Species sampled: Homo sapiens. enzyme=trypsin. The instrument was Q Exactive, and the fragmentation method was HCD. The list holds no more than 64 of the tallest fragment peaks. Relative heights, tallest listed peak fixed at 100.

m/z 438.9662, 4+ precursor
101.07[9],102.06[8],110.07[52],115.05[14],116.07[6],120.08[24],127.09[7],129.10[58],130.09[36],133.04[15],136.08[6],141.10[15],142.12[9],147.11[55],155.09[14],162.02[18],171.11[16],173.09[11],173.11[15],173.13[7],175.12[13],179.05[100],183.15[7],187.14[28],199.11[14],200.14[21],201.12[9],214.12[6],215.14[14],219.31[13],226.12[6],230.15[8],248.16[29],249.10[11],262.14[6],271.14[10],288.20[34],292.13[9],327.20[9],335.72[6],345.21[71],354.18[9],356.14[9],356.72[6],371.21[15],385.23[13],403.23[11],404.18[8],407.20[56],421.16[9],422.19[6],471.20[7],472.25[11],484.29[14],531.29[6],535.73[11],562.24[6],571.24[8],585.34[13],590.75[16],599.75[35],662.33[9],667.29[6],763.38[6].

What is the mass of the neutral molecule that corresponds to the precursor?
The calculation (m/z − 1.00728) × 4 returns 1751.836 Da.

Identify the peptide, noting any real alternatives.
SK[GG]TEDHEEAGPLPTK, very high

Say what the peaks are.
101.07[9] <unknown>,102.06[8] <imm. E>,110.07[52] <imm. H>,115.05[14] <unknown>,116.07[6] <y2-NH3++>,120.08[24] <unknown>,127.09[7] <unknown>,129.10[58] <y1-H2O>,130.09[36] <y1-NH3>,133.04[15] <unknown>,136.08[6] <unknown>,141.10[15] <unknown>,142.12[9] <unknown>,147.11[55] <y1>,155.09[14] <unknown>,162.02[18] <unknown>,171.11[16] <unknown>,173.09[11] <unknown>,173.11[15] <y3++>,173.13[7] <unknown>,175.12[13] <unknown>,179.05[100] <unknown>,183.15[7] <unknown>,187.14[28] <unknown>,199.11[14] <unknown>,200.14[21] <unknown>,201.12[9] <unknown>,214.12[6] <unknown>,215.14[14] <unknown>,219.31[13] <unknown>,226.12[6] <int(AGP)>,230.15[8] <y2-H2O>,248.16[29] <y2>,249.10[11] <unknown>,262.14[6] <unknown>,271.14[10] <unknown>,288.20[34] <unknown>,292.13[9] <unknown>,327.20[9] <y3-H2O>,335.72[6] <unknown>,345.21[71] <y3>,354.18[9] <unknown>,356.14[9] <unknown>,356.72[6] <unknown>,371.21[15] <unknown>,385.23[13] <unknown>,403.23[11] <a3>,404.18[8] <unknown>,407.20[56] <unknown>,421.16[9] <unknown>,422.19[6] <unknown>,471.20[7] <b7++>,472.25[11] <unknown>,484.29[14] <unknown>,531.29[6] <unknown>,535.73[11] <b8++>,562.24[6] <b9-H2O++>,571.24[8] <b9++>,585.34[13] <unknown>,590.75[16] <b10-H2O++>,599.75[35] <b10++>,662.33[9] <unknown>,667.29[6] <unknown>,763.38[6] <unknown>.

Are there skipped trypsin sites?
Zero.

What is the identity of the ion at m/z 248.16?
The signal at m/z 248.16 corresponds to y2, namely the last 2 residues (TK), charge 1+.